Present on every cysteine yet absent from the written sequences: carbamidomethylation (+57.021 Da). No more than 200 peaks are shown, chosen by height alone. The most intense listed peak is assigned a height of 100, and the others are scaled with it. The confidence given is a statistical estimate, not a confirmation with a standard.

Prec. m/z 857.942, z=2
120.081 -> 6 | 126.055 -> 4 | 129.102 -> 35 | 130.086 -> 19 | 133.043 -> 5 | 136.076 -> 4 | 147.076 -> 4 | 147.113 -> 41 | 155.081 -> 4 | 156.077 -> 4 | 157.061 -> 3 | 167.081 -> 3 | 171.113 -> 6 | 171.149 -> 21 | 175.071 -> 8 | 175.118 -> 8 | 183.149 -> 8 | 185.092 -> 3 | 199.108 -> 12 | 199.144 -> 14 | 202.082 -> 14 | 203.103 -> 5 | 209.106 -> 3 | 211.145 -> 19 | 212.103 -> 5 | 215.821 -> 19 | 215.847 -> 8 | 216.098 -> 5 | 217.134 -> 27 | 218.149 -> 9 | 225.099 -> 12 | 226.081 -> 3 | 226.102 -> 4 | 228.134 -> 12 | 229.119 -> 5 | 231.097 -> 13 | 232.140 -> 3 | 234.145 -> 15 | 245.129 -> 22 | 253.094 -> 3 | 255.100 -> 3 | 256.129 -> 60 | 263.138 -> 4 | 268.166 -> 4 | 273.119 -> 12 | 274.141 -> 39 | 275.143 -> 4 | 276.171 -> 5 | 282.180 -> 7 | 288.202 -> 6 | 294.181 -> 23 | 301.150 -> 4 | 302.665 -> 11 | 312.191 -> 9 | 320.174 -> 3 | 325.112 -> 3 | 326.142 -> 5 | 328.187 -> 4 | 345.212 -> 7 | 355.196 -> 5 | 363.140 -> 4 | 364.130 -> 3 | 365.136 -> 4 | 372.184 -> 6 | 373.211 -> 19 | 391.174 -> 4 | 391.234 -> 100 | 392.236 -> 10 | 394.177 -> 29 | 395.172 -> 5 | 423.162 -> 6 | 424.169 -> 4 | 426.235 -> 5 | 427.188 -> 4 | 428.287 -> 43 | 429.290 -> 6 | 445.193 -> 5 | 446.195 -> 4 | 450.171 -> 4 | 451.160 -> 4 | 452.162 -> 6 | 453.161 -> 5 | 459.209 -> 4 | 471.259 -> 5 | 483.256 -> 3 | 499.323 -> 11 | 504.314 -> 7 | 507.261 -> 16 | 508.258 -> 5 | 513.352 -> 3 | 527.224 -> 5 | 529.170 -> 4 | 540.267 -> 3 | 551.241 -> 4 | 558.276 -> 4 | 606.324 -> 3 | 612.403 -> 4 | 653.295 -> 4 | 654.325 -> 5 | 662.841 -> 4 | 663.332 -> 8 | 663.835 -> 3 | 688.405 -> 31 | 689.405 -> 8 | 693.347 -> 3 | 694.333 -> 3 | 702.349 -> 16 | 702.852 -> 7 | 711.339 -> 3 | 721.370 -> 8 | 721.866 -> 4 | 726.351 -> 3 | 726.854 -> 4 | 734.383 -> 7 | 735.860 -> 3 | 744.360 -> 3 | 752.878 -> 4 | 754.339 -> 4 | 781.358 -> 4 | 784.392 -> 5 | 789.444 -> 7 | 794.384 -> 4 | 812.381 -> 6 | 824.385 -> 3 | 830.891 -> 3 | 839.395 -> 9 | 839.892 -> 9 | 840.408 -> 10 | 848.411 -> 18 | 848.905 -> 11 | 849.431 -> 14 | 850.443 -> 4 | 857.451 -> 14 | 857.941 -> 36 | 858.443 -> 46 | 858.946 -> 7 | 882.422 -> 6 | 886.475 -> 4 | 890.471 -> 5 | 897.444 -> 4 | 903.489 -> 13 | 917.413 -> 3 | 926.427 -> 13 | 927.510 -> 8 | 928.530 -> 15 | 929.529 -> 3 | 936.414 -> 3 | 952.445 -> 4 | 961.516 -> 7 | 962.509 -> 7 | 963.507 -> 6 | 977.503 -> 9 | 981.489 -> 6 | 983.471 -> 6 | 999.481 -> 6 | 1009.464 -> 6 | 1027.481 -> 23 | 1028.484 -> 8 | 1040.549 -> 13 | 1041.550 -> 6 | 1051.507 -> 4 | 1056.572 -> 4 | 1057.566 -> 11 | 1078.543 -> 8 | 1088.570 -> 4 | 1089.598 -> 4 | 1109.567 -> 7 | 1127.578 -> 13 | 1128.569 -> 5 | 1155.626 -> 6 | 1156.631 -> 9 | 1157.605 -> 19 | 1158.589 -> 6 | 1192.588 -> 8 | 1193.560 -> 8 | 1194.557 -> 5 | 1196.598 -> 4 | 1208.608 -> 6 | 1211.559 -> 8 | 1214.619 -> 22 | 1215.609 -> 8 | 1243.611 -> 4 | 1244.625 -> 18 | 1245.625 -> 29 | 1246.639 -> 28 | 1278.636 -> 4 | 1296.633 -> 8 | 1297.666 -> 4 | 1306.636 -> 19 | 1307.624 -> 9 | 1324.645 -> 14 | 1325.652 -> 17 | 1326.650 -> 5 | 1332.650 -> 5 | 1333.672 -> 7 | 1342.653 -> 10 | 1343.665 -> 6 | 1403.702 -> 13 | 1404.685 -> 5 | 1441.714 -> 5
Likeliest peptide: IPTPNNTSGVQVICSK (prob. 0.99)
Chemical formula: C72H123N21O25S; Monoisotopic mass: 1713.8720 Da; Cleavages seen: 14 of 15; Source protein: AP 2 complex subunit mu 1 (EmuJ_000440900, A0A068Y255); Position in protein: 327-342; Protein's organism: Echinococcus multilocularis; Neutral mass: 1713.869 Da
Interpreted peaks: 129.102 [y1-H2O], 130.086 [y1-NH3], 133.043 [imm(C(cam))], 147.113 [y1], 183.149 [a2], 211.145 [b2], 234.145 [y2], 294.181 [b3-H2O], 312.191 [b3], 326.142 [internal PNN], 372.184 [internal SGVQ], 391.234 [b4-H2O], 392.236 [b4-H2O M+1], 394.177 [y3], 507.261 [y4], 606.324 [y5], 693.347 [y13-H2O++], 702.349 [y13++], 702.852 [y13++ M+1], 734.383 [y6], 744.360 [y14-NH3++], 752.878 [y14++], 849.431 [precursor-NH3++], 857.941 [precursor++], 858.443 [precursor++ M+1], 858.946 [precursor++ M+2], 882.422 [b9], 890.471 [y8], 977.503 [y9], 981.489 [b10], 1078.543 [y10], 1109.567 [b11], 1192.588 [y11], 1208.608 [b12], 1306.636 [y12], 1403.702 [y13]

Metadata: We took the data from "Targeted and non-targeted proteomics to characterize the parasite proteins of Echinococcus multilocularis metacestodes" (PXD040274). Biological source: Echinococcus multilocularis. The digest was prepared with trypsin. Method used for fragmentation: HCD.